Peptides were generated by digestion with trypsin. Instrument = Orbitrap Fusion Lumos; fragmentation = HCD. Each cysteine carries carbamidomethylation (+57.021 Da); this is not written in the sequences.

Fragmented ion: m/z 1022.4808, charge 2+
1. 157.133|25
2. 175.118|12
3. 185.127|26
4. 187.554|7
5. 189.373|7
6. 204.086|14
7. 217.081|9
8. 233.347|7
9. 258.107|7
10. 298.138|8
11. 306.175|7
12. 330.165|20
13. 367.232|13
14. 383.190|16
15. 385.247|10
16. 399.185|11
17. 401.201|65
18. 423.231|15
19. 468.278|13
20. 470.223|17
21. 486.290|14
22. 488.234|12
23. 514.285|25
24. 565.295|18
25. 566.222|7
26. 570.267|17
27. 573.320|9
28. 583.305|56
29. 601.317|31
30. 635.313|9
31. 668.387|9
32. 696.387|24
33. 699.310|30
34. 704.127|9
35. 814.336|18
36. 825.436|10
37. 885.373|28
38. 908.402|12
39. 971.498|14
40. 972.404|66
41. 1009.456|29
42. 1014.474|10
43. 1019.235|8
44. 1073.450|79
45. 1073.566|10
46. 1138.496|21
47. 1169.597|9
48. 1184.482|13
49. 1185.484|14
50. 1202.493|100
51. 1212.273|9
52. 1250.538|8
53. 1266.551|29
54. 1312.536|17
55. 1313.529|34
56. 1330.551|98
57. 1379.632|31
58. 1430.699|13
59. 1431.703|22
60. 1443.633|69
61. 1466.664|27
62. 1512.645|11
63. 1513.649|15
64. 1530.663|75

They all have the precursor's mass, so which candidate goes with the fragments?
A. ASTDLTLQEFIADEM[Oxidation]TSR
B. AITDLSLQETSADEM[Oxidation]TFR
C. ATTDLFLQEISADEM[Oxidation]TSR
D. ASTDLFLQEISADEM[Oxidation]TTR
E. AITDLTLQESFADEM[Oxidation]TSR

The peptide is AITDLSLQETSADEM[Oxidation]TFR (B).

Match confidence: 99%
Ion assignments:
ion	m/z
y(1)	175.12
y(3)	423.23
y(4)	570.27
y(5)	699.31
y(6)	814.34
y(7)	885.37
y(8)	972.40
y(9)	1073.45
y(10)	1202.49
y(11)	1330.55
y(12)	1443.63
y(13)	1530.66
b(2)	185.13
b(4)	401.20
b(5)	514.29
b(6)	601.32
b(9)	971.50
y(5)-CH4SO	635.31
y(8)-CH4SO	908.40
y(9)-CH4SO	1009.46
y(10)-CH4SO	1138.50
y(10)-H2O	1184.48
y(11)-CH4SO	1266.55
y(11)-H2O	1312.54
y(11)-NH3	1313.53
y(12)-CH4SO	1379.63
y(13)-CH4SO	1466.66
y(13)-H2O	1512.65
y(13)-NH3	1513.65
b(4)-H2O	383.19
b(6)-H2O	583.31
b(7)-H2O	696.39
b(8)-NH3	825.44
a(2)	157.13
a(5)	486.29
a(6)	573.32
internal TD	217.08
internal QE	258.11
internal ITD	330.17
y(10)-H2O M+1	1185.48